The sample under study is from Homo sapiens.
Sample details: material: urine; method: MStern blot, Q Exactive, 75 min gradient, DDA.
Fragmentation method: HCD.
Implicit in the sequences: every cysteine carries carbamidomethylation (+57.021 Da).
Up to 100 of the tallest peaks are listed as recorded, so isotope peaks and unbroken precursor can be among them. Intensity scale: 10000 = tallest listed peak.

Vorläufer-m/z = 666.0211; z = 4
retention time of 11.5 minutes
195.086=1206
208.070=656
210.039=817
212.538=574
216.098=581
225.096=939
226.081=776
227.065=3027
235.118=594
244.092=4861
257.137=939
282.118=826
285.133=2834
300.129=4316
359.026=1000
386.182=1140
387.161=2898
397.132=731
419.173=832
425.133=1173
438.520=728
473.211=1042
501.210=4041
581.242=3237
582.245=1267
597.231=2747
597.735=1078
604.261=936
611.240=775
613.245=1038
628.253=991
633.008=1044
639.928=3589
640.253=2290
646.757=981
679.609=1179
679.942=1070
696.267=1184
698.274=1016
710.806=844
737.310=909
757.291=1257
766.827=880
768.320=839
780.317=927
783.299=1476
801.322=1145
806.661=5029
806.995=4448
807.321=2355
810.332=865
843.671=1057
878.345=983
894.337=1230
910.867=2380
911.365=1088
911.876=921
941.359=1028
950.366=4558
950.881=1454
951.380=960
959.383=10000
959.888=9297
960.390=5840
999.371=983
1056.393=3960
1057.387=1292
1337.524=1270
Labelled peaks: 300.129 -> y3 +HGS, 387.161 -> y4 +S, 581.242 -> y6 +GH, 696.267 -> y7 +D, 783.299 -> y8 +S, 999.371 -> y10 +SE, 1056.393 -> y11 +G, 597.231 -> y12^2 +H, 698.274 -> y14^2 +TT, 810.332 -> y16^2 +SH, 910.867 -> y19^2 +SGG, 959.383 -> y20^2 +P, 639.928 -> y20^3, 768.320 -> y23^3 +TFH, 806.661 -> y24^3 +D, 244.092 -> b2 +DQ, 282.118 -> y3-H2O, 894.337 -> y9-H2O, 801.322 -> y16-H2O^2, 226.081 -> b2-H2O, 227.065 -> b2-NH3, 216.098 -> a2, 195.086 -> internal-HG, 225.096 -> internal-SH, 235.118 -> internal-HP, 257.137 -> internal-FH-CO, 285.133 -> internal-FH, 386.182 -> internal-TFH, 501.210 -> internal-DTFH, 582.245 -> y6 iso1, 597.735 -> y12^2 iso1, 806.995 -> y24^3 iso1, 911.365 -> y19^2 iso1, 959.888 -> y20^2 iso1, 960.390 -> y20^2 iso2, 1057.387 -> y11 iso1
Interpretation: DQDTFHPSGGSHTTHGSESDGHSHGS 99%
Modified residues: none
Elemental formula: C106H149N37O45
Mass error: +1.7 ppm
Intensity explained: 71%
From protein: CD44 antigen (CD44, P16070)
Residues: 605-630
Taxon: Homo sapiens